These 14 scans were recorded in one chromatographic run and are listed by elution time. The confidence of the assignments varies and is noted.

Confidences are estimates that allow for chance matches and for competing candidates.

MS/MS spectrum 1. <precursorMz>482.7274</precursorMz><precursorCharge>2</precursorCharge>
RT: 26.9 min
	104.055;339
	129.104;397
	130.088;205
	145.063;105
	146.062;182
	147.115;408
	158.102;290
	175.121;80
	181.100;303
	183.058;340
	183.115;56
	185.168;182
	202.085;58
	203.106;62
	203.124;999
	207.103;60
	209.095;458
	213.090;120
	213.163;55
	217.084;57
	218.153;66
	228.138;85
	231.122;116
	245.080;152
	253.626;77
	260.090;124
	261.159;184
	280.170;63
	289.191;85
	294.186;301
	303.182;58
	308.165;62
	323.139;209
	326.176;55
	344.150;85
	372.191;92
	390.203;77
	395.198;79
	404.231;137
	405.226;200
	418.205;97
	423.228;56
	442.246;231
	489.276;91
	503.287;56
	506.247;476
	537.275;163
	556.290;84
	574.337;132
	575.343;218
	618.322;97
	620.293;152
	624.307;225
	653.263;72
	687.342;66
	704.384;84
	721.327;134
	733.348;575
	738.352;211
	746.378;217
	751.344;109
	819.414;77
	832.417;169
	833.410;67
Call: EPNSNEFK [0.99]
Chemical formula: C41H61N11O16 | Error: +10.8 ppm | Intensity explained: 27% | Bond coverage: 7 of 7 | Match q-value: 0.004 | Protein: CamS family sex pheromone protein (RAK27_08380, A0AAW9K4Q2) | Observed mass: 963.440 Da
Annotated peaks: y1-H2O (129.10), y1-NH3 (130.09), y1 (147.12), b2-H2O (209.10), y2 (294.19), b3-H2O (323.14), y7++ (418.21), y3 (423.23), y4 (537.28), y5 (624.31), b6-H2O (653.26), y6-NH3 (721.33), y6 (738.35)
Another precursor seems to contribute: MVDEVENK [z=2] - y2 (261.16), y3 (390.20), y4 (489.28), y5 (618.32), y6 (733.35), y7 (832.42)

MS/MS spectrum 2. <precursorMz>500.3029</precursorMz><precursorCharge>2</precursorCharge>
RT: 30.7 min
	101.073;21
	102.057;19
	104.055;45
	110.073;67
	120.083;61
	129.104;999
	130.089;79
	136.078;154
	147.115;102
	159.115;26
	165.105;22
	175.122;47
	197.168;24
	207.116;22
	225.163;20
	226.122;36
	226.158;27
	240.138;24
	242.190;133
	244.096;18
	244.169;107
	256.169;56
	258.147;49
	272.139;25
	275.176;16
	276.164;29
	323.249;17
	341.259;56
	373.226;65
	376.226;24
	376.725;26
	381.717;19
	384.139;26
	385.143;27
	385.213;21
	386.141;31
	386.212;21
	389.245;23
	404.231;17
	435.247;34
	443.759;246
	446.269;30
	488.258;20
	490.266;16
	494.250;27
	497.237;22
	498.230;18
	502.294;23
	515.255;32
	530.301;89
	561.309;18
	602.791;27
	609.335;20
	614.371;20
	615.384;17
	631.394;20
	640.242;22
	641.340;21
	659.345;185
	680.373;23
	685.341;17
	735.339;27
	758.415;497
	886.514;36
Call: not identified
Observed mass: 998.591 Da

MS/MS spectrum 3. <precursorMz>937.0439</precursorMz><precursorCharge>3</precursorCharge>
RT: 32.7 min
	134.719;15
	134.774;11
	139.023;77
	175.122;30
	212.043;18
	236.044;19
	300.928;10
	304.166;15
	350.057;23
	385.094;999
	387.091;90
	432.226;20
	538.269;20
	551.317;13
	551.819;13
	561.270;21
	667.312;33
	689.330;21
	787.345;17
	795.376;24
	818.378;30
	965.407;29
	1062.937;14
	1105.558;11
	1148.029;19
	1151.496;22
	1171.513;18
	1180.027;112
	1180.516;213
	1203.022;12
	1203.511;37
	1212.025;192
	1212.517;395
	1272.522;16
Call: unknown
Observed mass: 2808.110 Da

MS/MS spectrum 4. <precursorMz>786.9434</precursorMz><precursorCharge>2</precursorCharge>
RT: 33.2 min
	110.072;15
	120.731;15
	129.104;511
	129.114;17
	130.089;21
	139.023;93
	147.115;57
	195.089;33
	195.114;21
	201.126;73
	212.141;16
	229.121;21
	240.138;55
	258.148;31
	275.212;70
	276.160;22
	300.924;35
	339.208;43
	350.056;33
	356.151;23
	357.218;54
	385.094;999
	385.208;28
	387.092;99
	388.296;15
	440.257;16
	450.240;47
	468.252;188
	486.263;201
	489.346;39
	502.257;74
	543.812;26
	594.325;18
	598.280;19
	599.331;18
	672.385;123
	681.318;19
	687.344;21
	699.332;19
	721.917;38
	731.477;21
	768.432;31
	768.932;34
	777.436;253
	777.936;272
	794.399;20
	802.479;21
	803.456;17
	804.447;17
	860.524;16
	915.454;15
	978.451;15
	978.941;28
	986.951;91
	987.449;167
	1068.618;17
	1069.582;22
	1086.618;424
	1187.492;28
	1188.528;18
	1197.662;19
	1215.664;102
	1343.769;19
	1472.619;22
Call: no confident match
Observed mass: 1571.872 Da

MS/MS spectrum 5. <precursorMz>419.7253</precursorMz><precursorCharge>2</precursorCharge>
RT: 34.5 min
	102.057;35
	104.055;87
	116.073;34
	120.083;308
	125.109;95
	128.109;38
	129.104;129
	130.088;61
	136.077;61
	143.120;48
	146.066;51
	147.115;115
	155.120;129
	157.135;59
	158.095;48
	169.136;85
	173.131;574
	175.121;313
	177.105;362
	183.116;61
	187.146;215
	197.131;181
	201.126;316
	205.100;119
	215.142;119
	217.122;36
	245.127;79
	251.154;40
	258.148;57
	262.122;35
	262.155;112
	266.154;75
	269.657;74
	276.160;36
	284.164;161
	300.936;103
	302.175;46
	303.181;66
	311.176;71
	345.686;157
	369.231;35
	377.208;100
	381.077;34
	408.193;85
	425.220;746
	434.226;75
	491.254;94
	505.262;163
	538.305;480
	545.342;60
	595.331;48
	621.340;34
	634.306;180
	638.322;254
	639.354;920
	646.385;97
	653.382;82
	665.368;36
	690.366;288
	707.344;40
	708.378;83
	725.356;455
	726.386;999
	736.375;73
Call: LSFNTEK [0.95]
Chemical formula: C37H59N9O13 | Error: +15.3 ppm | Intensity explained: 26% | Bond coverage: 6 of 6 | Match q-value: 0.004 | Protein: VOC family protein (RAK27_09415, A0AAW9K6J8) | Observed mass: 837.436 Da
Annotated peaks: E immonium (102.06), F immonium (120.08), y1-H2O (129.10), y1-NH3 (130.09), y1 (147.12), a2 (173.13), b2-H2O (183.12), b2 (201.13), y2-H2O (258.15), y2 (276.16), y3 (377.21), y4 (491.25), y5 (638.32), y6-H2O (707.34), y6 (725.36)
Another precursor seems to contribute: GFEAMGAR [z=2] - y1 (175.12), b2 (205.10), y3 (303.18), y4 (434.23), y5 (505.26), y6 (634.31)

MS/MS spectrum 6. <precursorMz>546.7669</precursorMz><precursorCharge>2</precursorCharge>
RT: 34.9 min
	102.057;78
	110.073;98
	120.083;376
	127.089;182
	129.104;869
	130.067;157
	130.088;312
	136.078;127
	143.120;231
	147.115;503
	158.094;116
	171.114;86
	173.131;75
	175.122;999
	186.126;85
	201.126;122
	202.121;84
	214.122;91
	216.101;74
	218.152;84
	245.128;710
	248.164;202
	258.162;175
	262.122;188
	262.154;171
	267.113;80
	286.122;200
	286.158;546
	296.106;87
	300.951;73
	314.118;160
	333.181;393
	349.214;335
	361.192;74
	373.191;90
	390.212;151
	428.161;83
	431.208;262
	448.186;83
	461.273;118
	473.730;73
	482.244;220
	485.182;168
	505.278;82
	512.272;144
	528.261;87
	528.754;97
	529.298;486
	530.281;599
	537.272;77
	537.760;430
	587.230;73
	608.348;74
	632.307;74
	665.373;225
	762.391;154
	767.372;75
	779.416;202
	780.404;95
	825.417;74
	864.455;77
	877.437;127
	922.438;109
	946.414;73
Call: none found
Observed mass: 1091.519 Da

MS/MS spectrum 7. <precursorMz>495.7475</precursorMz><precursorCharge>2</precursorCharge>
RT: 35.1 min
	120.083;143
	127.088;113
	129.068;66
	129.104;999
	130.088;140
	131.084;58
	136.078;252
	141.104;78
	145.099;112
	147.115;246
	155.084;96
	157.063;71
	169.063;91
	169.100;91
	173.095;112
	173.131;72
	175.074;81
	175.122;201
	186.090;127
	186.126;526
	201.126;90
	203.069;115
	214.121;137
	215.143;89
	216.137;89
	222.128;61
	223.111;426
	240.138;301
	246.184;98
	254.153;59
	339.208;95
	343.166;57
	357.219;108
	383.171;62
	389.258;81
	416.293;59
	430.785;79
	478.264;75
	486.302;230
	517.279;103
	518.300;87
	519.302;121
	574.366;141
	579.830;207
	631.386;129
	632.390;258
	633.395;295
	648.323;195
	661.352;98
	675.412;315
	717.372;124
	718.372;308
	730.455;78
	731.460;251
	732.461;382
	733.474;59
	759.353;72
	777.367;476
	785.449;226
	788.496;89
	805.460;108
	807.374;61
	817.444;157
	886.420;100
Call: not identified
Observed mass: 989.480 Da

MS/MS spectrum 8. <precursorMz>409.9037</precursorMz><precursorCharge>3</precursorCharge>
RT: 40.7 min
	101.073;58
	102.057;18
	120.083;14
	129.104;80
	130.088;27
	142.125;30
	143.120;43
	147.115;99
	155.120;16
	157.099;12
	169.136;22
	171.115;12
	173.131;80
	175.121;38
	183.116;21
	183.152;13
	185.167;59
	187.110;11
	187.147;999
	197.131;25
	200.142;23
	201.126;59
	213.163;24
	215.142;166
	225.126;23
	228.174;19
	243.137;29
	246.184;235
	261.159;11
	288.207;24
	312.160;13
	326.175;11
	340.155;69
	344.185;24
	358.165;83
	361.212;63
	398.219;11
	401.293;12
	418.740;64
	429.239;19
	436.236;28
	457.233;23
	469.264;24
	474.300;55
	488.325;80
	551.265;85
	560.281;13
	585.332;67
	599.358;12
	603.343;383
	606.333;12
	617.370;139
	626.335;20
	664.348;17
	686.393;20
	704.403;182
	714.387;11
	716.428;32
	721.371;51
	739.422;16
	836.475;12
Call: no reliable match
Observed mass: 1226.689 Da

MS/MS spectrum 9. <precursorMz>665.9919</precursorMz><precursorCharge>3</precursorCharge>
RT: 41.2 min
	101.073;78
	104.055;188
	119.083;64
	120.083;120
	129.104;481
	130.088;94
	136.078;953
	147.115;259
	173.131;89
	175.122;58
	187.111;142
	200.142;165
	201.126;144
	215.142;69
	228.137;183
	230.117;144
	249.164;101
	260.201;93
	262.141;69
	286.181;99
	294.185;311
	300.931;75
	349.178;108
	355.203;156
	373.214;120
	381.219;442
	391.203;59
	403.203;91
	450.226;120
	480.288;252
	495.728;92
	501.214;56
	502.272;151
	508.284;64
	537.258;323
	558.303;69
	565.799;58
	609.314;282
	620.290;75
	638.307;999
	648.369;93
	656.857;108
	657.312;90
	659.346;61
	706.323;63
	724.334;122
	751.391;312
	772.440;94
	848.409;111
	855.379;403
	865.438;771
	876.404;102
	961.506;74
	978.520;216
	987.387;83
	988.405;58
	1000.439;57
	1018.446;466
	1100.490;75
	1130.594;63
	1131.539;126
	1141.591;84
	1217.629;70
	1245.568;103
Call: no peptide assigned
Observed mass: 1994.954 Da

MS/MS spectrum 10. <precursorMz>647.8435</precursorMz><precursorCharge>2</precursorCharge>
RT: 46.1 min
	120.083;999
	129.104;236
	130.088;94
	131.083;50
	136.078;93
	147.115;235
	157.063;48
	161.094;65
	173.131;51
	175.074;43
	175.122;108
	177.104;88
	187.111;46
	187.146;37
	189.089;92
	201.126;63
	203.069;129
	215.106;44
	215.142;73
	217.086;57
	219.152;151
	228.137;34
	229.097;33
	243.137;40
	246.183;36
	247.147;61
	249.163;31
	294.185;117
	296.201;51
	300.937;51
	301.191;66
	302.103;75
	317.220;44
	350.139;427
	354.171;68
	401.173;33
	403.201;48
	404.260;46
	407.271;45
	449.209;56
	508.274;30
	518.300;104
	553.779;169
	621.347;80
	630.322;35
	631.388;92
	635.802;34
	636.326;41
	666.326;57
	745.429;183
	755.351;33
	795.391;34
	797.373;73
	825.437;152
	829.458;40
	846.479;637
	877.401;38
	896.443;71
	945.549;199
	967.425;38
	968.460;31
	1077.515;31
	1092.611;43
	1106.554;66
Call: no peptide assigned
Observed mass: 1293.672 Da

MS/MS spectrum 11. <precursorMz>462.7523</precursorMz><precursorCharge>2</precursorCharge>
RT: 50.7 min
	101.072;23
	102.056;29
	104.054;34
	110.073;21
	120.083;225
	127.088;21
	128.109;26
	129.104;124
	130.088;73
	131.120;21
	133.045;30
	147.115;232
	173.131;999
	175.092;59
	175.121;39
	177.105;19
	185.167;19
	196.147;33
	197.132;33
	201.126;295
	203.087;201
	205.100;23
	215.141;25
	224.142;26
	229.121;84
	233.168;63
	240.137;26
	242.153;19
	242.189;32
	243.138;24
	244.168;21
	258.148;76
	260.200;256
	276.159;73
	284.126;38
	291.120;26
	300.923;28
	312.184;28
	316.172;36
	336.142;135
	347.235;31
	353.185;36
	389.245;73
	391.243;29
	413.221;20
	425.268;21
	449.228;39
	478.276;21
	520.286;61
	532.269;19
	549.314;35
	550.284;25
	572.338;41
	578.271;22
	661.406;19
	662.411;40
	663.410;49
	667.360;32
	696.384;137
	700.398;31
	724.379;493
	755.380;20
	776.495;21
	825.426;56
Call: SLGFMLEK [0.95]
Chemical formula: C42H69N9O12S | Error: +12.3 ppm | Intensity explained: 63% | Bond coverage: 6 of 7 | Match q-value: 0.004 | Protein: Uncharacterized protein (RAK27_16200, A0AAW9K6F8) | Observed mass: 923.490 Da
Annotated peaks: E immonium (102.06), M immonium (104.05), F immonium (120.08), y1-H2O (129.10), y1-NH3 (130.09), y1 (147.12), a2 (173.13), int. GF-CO (177.11), b2 (201.13), int. GF (205.10), int. LE-CO (215.14), b3-H2O (240.14), int. LE (243.14), b3 (258.15), y2 (276.16), int. GFM (336.14), y3 (389.25), int. LGFM (449.23), y4 (520.29), y5 (667.36), y6 (724.38)

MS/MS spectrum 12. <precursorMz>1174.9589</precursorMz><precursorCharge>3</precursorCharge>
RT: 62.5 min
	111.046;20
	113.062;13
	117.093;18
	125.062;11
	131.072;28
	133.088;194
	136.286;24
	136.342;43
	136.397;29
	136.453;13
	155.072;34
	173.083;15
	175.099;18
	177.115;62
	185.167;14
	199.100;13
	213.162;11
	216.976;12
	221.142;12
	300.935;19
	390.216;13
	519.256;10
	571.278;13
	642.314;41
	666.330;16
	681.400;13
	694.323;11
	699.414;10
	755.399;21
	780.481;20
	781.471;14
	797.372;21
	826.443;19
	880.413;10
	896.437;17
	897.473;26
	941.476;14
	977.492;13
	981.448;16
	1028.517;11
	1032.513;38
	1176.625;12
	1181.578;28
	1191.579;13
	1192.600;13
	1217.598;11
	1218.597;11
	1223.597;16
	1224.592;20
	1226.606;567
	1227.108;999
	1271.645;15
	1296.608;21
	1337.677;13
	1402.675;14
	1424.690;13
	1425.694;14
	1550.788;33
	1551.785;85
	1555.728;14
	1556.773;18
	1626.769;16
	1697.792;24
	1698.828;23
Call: unidentified
Observed mass: 3521.855 Da

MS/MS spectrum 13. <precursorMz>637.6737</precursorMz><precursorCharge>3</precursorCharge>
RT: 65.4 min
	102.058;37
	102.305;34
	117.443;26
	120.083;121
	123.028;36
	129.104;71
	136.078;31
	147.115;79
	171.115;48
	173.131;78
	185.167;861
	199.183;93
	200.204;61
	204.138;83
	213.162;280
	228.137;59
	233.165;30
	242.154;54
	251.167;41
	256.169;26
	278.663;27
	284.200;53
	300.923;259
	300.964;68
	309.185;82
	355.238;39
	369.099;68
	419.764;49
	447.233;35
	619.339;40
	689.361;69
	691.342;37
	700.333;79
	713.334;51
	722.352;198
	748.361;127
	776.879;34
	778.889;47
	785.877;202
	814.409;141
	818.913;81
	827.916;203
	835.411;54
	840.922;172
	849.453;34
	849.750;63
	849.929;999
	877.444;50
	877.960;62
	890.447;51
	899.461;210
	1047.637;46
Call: unidentified
Observed mass: 1909.999 Da

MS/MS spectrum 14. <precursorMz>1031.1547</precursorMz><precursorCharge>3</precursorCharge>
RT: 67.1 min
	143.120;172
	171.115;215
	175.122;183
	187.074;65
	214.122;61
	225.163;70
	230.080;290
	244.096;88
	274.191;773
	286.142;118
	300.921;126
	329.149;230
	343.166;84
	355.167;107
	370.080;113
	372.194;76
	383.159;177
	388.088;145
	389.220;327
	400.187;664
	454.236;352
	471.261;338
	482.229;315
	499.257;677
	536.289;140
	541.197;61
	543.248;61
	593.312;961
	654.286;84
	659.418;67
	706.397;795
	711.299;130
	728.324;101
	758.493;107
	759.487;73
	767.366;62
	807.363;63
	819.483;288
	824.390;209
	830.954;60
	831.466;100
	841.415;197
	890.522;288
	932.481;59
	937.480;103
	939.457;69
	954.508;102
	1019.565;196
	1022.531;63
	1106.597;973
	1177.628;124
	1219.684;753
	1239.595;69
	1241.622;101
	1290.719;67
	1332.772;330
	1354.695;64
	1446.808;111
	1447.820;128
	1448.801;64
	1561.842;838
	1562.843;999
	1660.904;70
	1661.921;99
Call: unassigned
Observed mass: 3090.442 Da

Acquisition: Recorded for this sample: material: bacterial cells; medium: meat simulation medium; time: exponential growth phase. The proteins had been digested by trypsin. The measurements used Q Exactive HF-X as the mass spectrometer and HCD for fragmentation.